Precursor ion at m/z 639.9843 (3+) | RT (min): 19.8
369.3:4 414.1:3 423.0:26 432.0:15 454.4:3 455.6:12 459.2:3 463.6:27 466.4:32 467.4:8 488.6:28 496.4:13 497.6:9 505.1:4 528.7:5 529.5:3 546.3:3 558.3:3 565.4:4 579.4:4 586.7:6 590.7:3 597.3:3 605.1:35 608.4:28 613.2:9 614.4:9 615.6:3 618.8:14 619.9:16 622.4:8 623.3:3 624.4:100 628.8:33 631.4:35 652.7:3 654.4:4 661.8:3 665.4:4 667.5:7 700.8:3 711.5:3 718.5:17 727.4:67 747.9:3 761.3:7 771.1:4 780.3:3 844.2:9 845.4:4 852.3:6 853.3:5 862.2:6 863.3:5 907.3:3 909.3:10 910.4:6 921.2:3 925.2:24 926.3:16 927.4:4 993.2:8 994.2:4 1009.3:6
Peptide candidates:
* (tmt)-AGTSSQTMPTNM(ox)PPPR (low)
* (tmt)-AGTSSQTM(ox)PTNMPPPR (low)
The fragments leave the site open.
Source protein: Mediator of RNA polymerase II transcription subunit 14 (MED14, O60244) | Position in protein: 1147-1162 | Organism: Homo sapiens | Observed mass: 1916.931 Da
Interpreted peaks for the first candidate: 459.2 b_3, 463.6 y_8^2, 466.4 y_4, 467.4 y_4+i, 528.7 y_9^2, 613.2 y_5, 727.4 y_6, 761.3 b_6, 844.2 b_7-18, 862.2 b_7, 925.2 y_8, 926.3 y_8+i, 993.2 b_8, 994.2 b_8+i

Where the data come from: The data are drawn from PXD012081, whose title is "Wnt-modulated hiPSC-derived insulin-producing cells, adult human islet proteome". Sample source (organism): Homo sapiens. Sample conditions: run type: fraction series; material: hiPSC-derived pancreatic endocrine cells and adult pancreatic islets (mixed in TMT pool); extract: basic pH reversed-phase peptide fraction. Digestion was done with trypsin. Fragmentation by CID; spectra measured on Orbitrap Fusion. Fragment tolerance: 0.5 m/z.